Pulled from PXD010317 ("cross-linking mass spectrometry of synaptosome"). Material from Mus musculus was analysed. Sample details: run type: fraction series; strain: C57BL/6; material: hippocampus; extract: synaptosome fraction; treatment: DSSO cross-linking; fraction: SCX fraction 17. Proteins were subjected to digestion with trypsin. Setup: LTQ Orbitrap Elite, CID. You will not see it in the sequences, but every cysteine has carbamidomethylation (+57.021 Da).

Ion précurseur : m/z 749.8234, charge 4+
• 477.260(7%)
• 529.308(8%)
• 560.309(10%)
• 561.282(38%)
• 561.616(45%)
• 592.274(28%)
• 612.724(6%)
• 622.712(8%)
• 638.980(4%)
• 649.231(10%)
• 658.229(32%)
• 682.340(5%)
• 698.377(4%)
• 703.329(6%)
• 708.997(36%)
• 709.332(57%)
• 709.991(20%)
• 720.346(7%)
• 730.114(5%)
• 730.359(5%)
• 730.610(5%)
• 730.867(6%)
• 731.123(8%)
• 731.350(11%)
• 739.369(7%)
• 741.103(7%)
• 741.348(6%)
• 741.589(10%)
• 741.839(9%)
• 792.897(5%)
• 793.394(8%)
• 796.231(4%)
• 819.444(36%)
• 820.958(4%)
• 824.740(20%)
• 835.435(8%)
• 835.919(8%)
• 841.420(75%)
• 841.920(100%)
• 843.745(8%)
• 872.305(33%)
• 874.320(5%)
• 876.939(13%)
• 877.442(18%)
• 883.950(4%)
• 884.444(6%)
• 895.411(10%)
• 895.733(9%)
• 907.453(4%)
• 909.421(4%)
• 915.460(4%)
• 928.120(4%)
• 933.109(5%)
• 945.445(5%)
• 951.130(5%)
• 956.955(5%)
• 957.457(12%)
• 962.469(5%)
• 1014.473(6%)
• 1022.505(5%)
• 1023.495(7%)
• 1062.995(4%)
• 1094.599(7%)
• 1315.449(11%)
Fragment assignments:
mz,ion
792.897,y13²⁺
841.420,y14²⁺ +P
561.282,y14³⁺
876.939,y15²⁺ +A
956.955,y16²⁺ +C
1014.473,y17²⁺ +D
1062.995,y18²⁺ +P
708.997,y18³⁺
872.305,b7
622.712,b10²⁺ +PDC
1315.449,b11 +A
658.229,b11²⁺
649.231,b11-H2O²⁺
561.616,y14³⁺ 13C
709.332,y18³⁺ 13C
793.394,y13²⁺ 13C
841.920,y14²⁺ 13C
877.442,y15²⁺ 13C
Best match: YHDPDDEPDCAPPFDFAFDREALTR - probable, 90%
Mods: only the fixed ones; Formula: C132H182N34O45S; Calculated mass: 2995.2719 Da; Precursor mass error: -2.5 ppm; Source protein: Mitogen-activated protein kinase 7 (Mapk7, Q9WVS8); Protein's organism: Mus musculus; Residues whose order the peaks leave open: Y1-E7, P13-R25